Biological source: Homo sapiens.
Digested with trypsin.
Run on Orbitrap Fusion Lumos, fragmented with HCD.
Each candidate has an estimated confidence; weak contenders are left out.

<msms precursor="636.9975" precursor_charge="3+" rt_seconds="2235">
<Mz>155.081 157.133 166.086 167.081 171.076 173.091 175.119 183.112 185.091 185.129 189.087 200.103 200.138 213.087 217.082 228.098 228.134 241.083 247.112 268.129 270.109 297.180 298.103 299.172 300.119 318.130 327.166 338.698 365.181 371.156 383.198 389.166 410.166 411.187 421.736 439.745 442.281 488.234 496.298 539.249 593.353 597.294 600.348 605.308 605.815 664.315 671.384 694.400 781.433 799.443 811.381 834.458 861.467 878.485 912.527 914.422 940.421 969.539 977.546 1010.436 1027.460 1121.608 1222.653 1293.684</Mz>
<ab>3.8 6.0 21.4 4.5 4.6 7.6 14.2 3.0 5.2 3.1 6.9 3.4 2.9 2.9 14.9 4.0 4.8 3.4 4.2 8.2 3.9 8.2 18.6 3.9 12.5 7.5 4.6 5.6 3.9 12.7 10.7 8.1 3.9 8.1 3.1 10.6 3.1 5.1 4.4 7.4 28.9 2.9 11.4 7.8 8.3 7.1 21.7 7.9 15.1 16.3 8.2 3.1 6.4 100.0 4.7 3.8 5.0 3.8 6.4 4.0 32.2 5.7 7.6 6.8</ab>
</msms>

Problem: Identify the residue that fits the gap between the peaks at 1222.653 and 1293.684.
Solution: A residue mass of 71.037, that of alanine (A), matches the observed gap of 71.031.

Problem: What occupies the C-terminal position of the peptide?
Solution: Arginine (R).

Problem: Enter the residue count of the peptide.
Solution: Residues: 19.

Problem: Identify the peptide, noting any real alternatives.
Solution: TDTAVQATGSVPSTPIAHR (99%)

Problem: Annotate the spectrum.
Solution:
int(TA-H2O)	155.081
int(IA-CO)	157.133
int(PS-H2O)	167.081
int(TA)	173.091
y1	175.119
int(PS)	185.091
int(IA)	185.129
a2	189.087
int(QA)	200.103
int(VQ-CO)	200.138
b2	217.082
int(VQ)	228.134
y5^2+	297.180
int(AVQ)	299.172
b3-H2O	300.119
b3	318.130
y6-H2O^2+	338.698
b4-H2O	371.156
b4	389.166
y8^2+	439.745
b5	488.234
y4	496.298
y5	593.353
y6	694.400
y7	781.433
y8-NH3	861.467
y8	878.485
b10-H2O	914.422
y9	977.546
y11	1121.608
y12	1222.653
y13	1293.684

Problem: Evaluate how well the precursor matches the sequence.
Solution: Theoretical m/z = 636.9973, thus error = +0.3 ppm.